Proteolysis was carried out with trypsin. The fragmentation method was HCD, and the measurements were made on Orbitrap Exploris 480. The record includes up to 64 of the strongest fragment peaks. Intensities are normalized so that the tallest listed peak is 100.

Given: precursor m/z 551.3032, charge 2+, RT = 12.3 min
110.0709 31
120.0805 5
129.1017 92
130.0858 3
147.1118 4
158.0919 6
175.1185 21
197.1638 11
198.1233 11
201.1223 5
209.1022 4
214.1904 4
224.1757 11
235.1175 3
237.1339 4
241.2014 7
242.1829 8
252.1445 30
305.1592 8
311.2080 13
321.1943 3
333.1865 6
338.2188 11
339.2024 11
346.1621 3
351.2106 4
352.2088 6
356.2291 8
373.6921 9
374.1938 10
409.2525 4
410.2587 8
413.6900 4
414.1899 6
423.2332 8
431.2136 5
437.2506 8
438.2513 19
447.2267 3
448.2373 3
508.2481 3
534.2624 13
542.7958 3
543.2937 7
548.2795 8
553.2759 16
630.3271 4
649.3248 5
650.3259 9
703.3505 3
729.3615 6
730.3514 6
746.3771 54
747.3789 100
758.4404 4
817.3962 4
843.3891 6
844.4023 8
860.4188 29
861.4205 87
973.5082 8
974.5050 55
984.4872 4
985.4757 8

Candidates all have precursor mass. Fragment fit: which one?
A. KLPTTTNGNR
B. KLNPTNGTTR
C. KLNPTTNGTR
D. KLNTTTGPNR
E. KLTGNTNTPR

Final answer: C, KLNPTTNGTR. How many b and y ions does each candidate match? 4 for A, 9 for B, 11 for C, 7 for D and 4 for E.

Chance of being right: 0.99
Fragment assignments:
175.1185 → y1
333.1865 → y3
447.2267 → y4
548.2795 → y5
649.3248 → y6
746.3771 → y7
373.6921 → y7^2
860.4188 → y8
973.5082 → y9
242.1829 → b2
356.2291 → b3
158.0919 → y1-NH3
843.3891 → y8-NH3
224.1757 → b2-H2O
338.2188 → b3-H2O
339.2024 → b3-NH3
214.1904 → a2
542.7958 → precursor-NH3^2